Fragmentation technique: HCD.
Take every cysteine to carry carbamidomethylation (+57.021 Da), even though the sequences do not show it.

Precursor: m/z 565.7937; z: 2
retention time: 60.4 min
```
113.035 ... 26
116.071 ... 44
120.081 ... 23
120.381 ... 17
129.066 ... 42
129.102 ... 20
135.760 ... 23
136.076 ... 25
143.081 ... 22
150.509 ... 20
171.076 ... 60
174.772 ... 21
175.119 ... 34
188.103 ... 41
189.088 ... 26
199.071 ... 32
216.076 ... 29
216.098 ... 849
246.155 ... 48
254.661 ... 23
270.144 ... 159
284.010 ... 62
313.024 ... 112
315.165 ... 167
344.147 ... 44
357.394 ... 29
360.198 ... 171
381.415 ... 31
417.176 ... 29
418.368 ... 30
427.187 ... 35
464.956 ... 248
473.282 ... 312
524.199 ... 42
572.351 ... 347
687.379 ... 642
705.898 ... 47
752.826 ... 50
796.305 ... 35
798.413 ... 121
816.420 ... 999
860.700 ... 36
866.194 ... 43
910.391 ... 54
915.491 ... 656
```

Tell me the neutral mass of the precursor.
First m/z − 1.00728, then × 2: 1129.573 Da.

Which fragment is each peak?
175.119 = y1, 246.155 = y2, 360.198 = y3, 473.282 = y4, 572.351 = y5, 687.379 = y6, 816.420 = y7, 915.491 = y8, 216.098 = b2, 315.165 = b3, 798.413 = y7-H2O, 199.071 = b2-NH3, 188.103 = a2, 344.147 = internal VED

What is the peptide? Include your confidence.
TNVEDVLNAR
Assignment confidence: 99%

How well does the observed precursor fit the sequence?
The m/z should be 565.7937 in theory, so the error is +0.1 ppm.

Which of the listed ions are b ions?
b2 and b3.

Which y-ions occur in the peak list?
y1, y2, y3, y4, y5, y6, y7 and y8.